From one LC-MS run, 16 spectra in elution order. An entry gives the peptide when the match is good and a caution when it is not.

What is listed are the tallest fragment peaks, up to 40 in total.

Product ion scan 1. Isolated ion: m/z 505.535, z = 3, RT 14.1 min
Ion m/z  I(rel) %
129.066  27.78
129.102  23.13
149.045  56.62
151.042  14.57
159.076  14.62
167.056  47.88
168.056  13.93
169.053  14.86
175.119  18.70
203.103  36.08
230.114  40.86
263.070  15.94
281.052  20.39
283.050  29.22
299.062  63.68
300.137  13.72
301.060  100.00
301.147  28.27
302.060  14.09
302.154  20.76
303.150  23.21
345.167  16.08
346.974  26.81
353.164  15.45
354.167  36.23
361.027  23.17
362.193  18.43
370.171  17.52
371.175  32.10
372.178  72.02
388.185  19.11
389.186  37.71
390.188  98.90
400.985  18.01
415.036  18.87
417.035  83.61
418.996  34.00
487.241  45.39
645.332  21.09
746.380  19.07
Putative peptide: EC[+57.0215]AEEN[+0.9840]C[+57.0215]SMQKK
How sure: 15%
Also possible: EC[+57.0215]AEENC[+57.0215]SMQ[+0.9840]KK (10%)
Ion assignments, taking the likeliest candidate:
ion	m/z
y1-H2O	129.102

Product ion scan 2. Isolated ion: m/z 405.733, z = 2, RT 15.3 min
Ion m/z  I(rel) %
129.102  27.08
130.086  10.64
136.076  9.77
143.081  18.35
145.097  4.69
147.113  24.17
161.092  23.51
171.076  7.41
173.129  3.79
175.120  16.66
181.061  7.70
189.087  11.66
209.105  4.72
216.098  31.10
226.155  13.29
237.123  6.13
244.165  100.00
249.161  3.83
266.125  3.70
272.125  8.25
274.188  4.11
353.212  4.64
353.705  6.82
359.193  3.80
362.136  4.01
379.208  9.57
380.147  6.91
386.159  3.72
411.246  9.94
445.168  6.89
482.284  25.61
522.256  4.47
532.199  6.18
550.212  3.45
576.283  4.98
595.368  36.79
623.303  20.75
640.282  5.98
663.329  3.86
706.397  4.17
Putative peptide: SQLAHVR
How sure: 99%
Also possible: none
Mods: none; Cleavage: one end was not made by the enzyme
Ion assignments:
ion	m/z
y1	175.120
b2	216.098
y2	274.188
y6-NH3^2	353.705
y3	411.246
y4	482.284
y5	595.368
y6-NH3	706.397

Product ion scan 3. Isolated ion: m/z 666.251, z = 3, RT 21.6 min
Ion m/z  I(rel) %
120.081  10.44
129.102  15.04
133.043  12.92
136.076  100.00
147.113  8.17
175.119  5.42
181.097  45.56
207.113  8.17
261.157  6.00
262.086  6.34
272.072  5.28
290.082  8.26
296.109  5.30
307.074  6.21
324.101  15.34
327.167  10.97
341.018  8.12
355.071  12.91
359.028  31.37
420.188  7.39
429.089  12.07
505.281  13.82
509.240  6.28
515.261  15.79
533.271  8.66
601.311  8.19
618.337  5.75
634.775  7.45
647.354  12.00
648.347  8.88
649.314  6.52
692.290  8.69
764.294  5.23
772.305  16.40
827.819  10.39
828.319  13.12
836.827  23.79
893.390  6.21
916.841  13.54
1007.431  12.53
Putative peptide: YC[+57.0215]EC[+57.0215]DNFNC[+57.0215]DRSNNK at M+1
How sure: 99%
Also possible: none
Mods: carbamidomethylation on C2, carbamidomethylation on C4 and carbamidomethylation on C9
Ion assignments:
ion	m/z
Imm-F	120.081
y1-H2O	129.102
Imm-C(cam)	133.043
Imm-Y	136.076
y1	147.113
y2	261.157
internal C[+57.0215]E-CO	262.086
internal C[+57.0215]E-H2O	272.072
internal C[+57.0215]E	290.082
a2	296.109
b2	324.101
y5-NH3	601.311
y5	618.337
y10^2	634.775
y11^2	692.290
y12^2	772.305
y13-H2O^2	827.819
y13-NH3^2	828.319
y13^2	836.827
y7	893.390
y14^2	916.841
y8	1007.431

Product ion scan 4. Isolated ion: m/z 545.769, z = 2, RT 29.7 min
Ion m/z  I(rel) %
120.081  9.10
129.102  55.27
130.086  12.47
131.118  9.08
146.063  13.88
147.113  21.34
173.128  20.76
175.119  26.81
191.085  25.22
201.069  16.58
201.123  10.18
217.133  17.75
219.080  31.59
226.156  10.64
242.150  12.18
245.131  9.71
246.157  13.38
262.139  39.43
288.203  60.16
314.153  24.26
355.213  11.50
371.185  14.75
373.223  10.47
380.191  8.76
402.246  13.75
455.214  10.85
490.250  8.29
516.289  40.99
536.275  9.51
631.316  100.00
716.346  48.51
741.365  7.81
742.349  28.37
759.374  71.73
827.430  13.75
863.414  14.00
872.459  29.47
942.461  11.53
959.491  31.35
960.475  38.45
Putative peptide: MSLQN[+0.9840]NGVAR
How sure: 90%
Also possible: MSLQNN[+0.9840]GVAR (10%)
Mods: deamidation on N5
Ion assignments, taking the likeliest candidate:
ion	m/z
internal SL-CO	173.128
y1	175.119
a2	191.085
b2-H2O	201.069
internal SL	201.123
b2	219.080
internal LQ	242.150
y2	246.157
b3-H2O	314.153
y7^2	380.191
y4	402.246
y5	516.289
y6	631.316
y7-NH3	742.349
y7	759.374
y8	872.459
y9-NH3	942.461
y9	959.491

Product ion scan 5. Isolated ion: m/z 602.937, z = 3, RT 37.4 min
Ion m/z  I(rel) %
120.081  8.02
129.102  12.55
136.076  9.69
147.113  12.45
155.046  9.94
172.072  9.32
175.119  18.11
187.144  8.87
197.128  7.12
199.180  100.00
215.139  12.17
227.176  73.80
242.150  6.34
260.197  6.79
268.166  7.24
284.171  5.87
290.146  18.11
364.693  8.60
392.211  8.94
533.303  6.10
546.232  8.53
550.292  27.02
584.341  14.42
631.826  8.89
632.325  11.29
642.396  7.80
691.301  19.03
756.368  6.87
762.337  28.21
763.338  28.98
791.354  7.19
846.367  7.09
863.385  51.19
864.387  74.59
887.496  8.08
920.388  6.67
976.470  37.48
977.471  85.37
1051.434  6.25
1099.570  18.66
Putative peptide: AADKC[+57.0215]PLMEC[+57.0215]EFAHK
How sure: 90%
Also possible: none
Mods: carbamidomethylation on C5 and carbamidomethylation on C10; Cleavage: one end was not made by the enzyme
Ion assignments:
ion	m/z
Imm-F	120.081
y1-H2O	129.102
y1	147.113
y2	284.171
b5	546.232
b7	756.368
y6	791.354
y7	920.388
y8	1051.434

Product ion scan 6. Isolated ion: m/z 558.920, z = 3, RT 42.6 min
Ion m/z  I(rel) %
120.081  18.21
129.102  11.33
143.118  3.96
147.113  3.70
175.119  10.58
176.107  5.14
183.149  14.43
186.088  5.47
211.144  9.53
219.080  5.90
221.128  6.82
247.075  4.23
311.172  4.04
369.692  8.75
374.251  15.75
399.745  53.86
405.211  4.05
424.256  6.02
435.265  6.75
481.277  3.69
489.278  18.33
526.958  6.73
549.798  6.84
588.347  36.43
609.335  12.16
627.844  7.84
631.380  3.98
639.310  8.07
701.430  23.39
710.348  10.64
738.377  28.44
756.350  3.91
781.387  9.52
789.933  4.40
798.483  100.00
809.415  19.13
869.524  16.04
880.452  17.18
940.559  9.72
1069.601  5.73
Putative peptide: FTTFDKDQDQWDK at M+1
How sure: 45%
Also possible: none
Ion assignments:
ion	m/z
Imm-F	120.081
y1-H2O	129.102
y1	147.113
a2	221.128

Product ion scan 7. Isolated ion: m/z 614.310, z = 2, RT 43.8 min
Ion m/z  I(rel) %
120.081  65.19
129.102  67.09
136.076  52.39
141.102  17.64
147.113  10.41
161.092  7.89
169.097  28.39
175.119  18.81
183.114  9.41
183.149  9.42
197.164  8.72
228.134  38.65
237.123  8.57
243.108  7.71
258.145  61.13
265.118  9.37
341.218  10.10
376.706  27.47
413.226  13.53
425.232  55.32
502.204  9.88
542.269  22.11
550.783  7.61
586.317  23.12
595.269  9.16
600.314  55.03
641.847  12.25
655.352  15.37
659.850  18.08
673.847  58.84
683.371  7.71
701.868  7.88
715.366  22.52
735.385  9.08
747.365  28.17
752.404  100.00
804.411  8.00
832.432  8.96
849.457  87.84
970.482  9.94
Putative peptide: GAVIQC[+57.0215]VNQPAA
How sure: 65%
Also possible: none
Ion assignments:
ion	m/z
y2	161.092
b3	228.134
y3	258.145
b4	341.218
b9	970.482

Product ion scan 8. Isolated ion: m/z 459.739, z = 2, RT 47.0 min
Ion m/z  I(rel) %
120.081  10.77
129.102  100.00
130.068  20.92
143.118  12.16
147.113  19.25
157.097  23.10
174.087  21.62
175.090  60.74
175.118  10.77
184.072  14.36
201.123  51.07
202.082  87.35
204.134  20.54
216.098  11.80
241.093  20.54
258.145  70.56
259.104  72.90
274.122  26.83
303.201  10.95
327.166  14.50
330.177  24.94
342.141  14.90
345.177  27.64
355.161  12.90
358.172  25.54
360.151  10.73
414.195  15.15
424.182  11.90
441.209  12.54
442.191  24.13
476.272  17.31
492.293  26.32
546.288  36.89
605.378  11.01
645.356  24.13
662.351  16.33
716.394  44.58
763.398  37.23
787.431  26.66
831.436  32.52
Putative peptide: MAAVGDAVGK
How sure: 99%
Also possible: none
Mods: none; Cleavage: one end was not made by the enzyme
Ion assignments:
ion	m/z
y1-H2O	129.102
y1	147.113
a2	175.090
y2	204.134
b3	274.122
y3	303.201
y6	546.288
y7	645.356
y8	716.394
y9	787.431

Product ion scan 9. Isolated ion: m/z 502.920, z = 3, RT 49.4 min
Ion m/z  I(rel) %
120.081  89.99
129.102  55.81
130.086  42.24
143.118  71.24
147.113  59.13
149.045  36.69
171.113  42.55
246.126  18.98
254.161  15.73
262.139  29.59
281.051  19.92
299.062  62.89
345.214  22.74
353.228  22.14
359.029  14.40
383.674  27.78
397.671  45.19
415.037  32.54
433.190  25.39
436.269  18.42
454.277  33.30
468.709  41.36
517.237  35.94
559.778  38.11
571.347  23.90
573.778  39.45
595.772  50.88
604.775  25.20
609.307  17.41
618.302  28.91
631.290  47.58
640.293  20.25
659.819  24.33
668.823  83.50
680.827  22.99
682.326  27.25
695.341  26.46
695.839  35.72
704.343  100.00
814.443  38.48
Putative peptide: VATGLGQEAAPLVDK + a calcium ion in place of two protons (+37.947 Da) (site open)
How sure: 40%
Also possible: none
Ion assignments:
ion	m/z
y1-H2O	129.102
y1-NH3	130.086
a2	143.118
y1	147.113
b2	171.113
y2	262.139
y5	571.347
y12^2	618.302
y13-H2O^2	659.819
y13^2	668.823
y14-H2O^2	695.341
y14-H2O^2 isotope	695.839
y14^2	704.343

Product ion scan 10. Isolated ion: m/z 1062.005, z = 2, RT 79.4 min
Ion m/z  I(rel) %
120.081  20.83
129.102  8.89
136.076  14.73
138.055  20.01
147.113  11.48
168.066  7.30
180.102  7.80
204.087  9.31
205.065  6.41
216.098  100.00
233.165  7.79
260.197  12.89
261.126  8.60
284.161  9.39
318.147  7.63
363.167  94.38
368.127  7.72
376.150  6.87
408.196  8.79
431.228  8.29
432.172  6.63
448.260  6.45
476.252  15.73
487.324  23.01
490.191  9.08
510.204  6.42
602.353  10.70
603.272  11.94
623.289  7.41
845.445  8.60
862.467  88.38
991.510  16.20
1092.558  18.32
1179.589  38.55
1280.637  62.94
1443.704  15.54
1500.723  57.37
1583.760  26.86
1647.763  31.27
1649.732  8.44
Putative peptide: TNFIM[+15.9949]GYTSTEPYDNILK
How sure: 75%
Also possible: none
Ion assignments:
ion	m/z
Imm-F	120.081
y1-H2O	129.102
Imm-Y	136.076
y1	147.113
internal M[+15.9949]G	205.065
b2	216.098
y2	260.197
internal IM[+15.9949]	261.126
internal IM[+15.9949]G	318.147
b3	363.167
internal M[+15.9949]GY	368.127
internal PYD	376.150
internal FIM[+15.9949]	408.196
b4	476.252
y4	487.324
internal PYDN	490.191
y5	602.353
b5	623.289
y7-NH3	845.445
y7	862.467
y8	991.510
y9	1092.558
y10	1179.589
y11	1280.637
y12	1443.704
y13	1500.723
y14-CH4SO	1583.760
y14	1647.763

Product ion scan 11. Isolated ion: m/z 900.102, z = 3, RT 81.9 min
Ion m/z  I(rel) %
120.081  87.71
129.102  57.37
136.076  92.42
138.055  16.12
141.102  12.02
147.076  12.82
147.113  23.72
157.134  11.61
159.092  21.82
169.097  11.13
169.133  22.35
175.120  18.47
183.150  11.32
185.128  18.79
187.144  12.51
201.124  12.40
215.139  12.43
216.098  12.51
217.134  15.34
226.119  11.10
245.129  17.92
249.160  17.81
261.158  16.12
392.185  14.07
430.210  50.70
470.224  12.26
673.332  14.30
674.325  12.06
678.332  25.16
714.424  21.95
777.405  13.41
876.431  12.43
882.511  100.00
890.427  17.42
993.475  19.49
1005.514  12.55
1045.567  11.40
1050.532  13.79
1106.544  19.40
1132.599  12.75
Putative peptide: QSYFADGFNVDFTKTVESANTINK at M+2
How sure: 60%
Also possible: none
Ion assignments:
ion	m/z
Imm-F	120.081
y1-H2O	129.102
Imm-Y	136.076
y1	147.113
b2	216.098
y2	261.158
y8-NH3^2	430.210
y8	876.431
y19^2	1050.532

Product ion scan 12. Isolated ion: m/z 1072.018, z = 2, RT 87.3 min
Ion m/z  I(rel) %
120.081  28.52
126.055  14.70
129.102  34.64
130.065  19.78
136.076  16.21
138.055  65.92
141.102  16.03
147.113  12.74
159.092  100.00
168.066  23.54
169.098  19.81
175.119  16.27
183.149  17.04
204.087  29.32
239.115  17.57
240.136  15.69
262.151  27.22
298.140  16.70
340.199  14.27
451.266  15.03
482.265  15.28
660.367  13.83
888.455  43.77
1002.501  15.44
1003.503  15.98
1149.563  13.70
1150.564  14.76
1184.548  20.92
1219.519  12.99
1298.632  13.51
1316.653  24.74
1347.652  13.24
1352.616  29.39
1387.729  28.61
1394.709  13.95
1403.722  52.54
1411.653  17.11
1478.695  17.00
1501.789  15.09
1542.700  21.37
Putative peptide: ESVLAVM[+15.9949]NMFNPTGASSVNR at M+3
How sure: 35%
Also possible: ESVLAVMNM[+15.9949]FNPTGASSVNR at M+3 (25%)
Ion assignments, taking the likeliest candidate:
ion	m/z
Imm-F	120.081
y1	175.119
b3-H2O	298.140
b5-H2O	482.265
y9	888.455
y10	1002.501
y10 isotope	1003.503
y11	1149.563
y11 isotope	1150.564

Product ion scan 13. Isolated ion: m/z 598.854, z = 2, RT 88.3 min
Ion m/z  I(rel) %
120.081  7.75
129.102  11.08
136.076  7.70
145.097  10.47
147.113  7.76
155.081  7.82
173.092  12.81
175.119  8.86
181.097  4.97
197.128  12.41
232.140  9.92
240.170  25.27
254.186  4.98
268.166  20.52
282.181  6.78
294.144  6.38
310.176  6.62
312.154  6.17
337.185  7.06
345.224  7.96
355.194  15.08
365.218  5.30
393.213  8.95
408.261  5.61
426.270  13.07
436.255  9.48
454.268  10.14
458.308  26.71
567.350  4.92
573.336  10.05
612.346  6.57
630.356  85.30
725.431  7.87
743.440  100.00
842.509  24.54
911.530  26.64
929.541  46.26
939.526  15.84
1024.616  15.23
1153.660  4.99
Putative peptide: ATLS[-18.0106]VLGDILGR
How sure: 85%
Also possible: none
Mods: dehydration on S4
Ion assignments:
ion	m/z
a2	145.097
b2-H2O	155.081
b2	173.092
y1	175.119
y2	232.140
b3-H2O	268.166
internal LS[-18.0106]V	282.181
b4-H2O	337.185
y3	345.224
b4	355.194
a5	426.270
b5-H2O	436.255
b5	454.268
y4	458.308
b6	567.350
y5	573.336
y6-H2O	612.346
y6	630.356
y7-H2O	725.431
y7	743.440
y8	842.509
y9	911.530
y10	1024.616

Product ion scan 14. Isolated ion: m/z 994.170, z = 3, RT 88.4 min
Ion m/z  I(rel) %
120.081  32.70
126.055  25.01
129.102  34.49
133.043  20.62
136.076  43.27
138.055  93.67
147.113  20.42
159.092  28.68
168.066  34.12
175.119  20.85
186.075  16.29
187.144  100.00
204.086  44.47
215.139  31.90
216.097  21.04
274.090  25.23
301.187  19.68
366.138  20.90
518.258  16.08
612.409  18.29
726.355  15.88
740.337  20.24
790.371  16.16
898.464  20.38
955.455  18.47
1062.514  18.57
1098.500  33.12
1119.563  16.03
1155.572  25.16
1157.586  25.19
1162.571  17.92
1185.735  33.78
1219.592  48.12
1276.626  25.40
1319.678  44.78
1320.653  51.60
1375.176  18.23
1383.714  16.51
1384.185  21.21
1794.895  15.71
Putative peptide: TLQSINSLVDDGPKDEITTQVW[+15.9949]TFTR
How sure: 35%
Also possible: none
Ion assignments:
ion	m/z
Imm-F	120.081
Imm-W	159.092
y1	175.119
a2	187.144
b2	215.139
y5	726.355
y18^2	1062.514
b21-NH3^2	1119.563
y9	1155.572
y20^2	1162.571
y21^2	1219.592
y24-NH3^2	1375.176
y15	1794.895

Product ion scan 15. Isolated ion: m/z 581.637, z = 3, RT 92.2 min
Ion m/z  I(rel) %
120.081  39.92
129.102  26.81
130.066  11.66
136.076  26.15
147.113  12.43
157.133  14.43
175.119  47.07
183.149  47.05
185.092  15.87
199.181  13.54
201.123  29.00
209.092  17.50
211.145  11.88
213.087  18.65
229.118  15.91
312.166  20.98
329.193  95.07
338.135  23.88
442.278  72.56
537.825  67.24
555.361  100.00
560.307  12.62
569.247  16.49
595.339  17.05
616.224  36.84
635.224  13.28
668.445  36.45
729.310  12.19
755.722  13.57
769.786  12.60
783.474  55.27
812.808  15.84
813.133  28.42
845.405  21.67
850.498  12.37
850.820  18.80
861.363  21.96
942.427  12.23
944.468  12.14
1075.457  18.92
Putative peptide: EPEYDLNVDILLPGR
How sure: 75%
Also possible: none
Ion assignments:
ion	m/z
Imm-Y	136.076
y1	175.119
internal LP-CO	183.149
internal DL-CO	201.123
b2-H2O	209.092
internal LP	211.145
internal DL	229.118
y3-NH3	312.166
y3	329.193
b3-H2O	338.135
y4	442.278
y5	555.361
b5-H2O	616.224
y6	668.445
b6-H2O	729.310
y7	783.474
b7	861.363
b8-H2O	942.427
b9	1075.457

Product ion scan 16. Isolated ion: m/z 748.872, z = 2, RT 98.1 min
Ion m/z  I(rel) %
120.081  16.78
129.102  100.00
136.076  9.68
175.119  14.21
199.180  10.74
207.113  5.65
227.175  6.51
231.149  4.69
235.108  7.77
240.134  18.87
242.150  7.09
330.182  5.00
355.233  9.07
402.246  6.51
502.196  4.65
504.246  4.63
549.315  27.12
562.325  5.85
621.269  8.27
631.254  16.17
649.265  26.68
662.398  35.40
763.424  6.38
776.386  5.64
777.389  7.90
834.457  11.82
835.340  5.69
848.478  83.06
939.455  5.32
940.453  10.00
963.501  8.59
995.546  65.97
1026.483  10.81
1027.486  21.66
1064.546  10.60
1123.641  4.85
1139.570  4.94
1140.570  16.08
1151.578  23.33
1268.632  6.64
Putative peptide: C[+39.9949]TEKFWIFNLR
How sure: 70%
Also possible: none
Ion assignments:
ion	m/z
Imm-F	120.081
y1	175.119
y3	402.246
b4	502.196
y4	549.315
y8^2	562.325
a5	621.269
b5-H2O	631.254
b5	649.265
y5	662.398
b6	835.340
y6	848.478
y7	995.546
y8	1123.641

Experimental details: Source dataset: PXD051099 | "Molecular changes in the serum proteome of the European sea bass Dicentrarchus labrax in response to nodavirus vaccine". Taxonomy: Dicentrarchus labrax. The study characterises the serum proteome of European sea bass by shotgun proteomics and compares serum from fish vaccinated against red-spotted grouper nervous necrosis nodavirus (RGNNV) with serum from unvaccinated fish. The peptides result from digestion with trypsin. Instrument of acquisition: Orbitrap Exploris 480.